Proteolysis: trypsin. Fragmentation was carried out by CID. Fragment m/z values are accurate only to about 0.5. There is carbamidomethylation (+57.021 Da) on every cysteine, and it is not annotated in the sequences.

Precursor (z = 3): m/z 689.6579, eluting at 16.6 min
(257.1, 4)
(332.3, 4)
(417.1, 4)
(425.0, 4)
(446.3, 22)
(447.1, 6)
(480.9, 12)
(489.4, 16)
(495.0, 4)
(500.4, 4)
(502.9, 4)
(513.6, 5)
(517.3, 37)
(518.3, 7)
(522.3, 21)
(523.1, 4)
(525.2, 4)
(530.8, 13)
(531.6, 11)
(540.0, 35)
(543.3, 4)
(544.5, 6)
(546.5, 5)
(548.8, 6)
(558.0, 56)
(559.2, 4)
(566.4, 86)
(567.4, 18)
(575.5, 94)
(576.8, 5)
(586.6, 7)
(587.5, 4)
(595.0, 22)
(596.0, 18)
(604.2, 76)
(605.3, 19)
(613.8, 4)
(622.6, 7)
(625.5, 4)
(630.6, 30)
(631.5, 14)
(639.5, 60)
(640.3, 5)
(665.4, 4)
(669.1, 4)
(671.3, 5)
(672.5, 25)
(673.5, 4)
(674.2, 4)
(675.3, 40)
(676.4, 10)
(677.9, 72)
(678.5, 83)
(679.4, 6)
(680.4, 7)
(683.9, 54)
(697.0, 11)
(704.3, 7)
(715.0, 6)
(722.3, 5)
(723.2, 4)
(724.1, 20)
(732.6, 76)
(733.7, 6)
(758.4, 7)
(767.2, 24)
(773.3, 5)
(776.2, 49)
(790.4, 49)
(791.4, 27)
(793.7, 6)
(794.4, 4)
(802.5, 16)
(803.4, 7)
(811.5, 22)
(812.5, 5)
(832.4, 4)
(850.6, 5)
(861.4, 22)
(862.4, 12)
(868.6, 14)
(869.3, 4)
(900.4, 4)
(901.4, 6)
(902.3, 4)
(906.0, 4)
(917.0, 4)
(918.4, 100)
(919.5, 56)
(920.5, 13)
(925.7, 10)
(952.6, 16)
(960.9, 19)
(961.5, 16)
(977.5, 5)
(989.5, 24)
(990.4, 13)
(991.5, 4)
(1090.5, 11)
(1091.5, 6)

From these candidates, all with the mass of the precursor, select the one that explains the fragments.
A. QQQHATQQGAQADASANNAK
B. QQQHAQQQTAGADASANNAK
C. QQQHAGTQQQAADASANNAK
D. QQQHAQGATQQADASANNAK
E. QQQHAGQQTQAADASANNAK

B (QQQHAQQQTAGADASANNAK). b and y ions matched in the spectrum: 24 for A, 29 for B, 21 for C, 25 for D and 20 for E.

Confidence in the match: almost certain
Identified fragments: y10 (918.4), b10++ (575.5), b10-H2O++ (566.4), y6 (604.2), b14++ (732.6), b12++ (639.5), y10 M+1 (919.5), parent-H2O+++ (683.9), y8 (790.4), b15++ (776.2), y7 (675.3), y5 (517.3), b9++ (540.0), y8 M+1 (791.4), y11 (989.5), b16++ (811.5), y4 (446.3), y9 (861.4), b4 (522.3), b19++ or y19-H2O++ (960.9), y6 M+1 (605.3), b8++ (489.4), b16-H2O++ (802.5), b17++ (868.6), y11 M+1 (990.4), y9 M+1 (862.4), y12 (1090.5), b13++ (697.0), b18++ (925.7), y7 M+1 (676.4), y5 M+1 (518.3), b6-NH3 (704.3), y4 M+1 (447.1), y12 M+1 (1091.5), b8 (977.5), b4 M+1 (523.1), y3 (332.3), y18++ (906.0), b2 (257.1), b7-NH3 (832.4)